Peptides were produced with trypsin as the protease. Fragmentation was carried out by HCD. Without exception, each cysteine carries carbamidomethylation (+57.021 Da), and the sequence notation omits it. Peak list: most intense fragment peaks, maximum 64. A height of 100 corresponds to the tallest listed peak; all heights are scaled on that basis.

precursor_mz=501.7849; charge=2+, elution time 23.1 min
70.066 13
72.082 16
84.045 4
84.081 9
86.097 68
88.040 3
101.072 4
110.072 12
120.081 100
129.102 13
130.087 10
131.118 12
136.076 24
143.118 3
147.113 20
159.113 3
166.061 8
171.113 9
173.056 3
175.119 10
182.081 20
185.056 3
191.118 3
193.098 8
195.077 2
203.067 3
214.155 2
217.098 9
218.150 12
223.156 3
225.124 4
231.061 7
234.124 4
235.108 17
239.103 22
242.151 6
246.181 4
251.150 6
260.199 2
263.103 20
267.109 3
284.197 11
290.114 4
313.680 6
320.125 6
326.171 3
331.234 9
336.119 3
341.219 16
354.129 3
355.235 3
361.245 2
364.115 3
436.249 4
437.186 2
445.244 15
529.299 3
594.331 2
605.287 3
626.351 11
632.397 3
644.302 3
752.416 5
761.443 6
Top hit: IHETLYVK
Match confidence: moderate
Neutral mass: 1001.555 Da
Assigned peaks:
imm V 72.082
imm E-H2O 84.045
imm K-NH3 84.081
imm L/I 86.097
imm H 110.072
y1-H2O 129.102
y1-NH3 130.087
imm Y 136.076
y1 147.113
a2 223.156
y2 246.181
b2 251.150
y7++ 445.244
b5 594.331
y6 752.416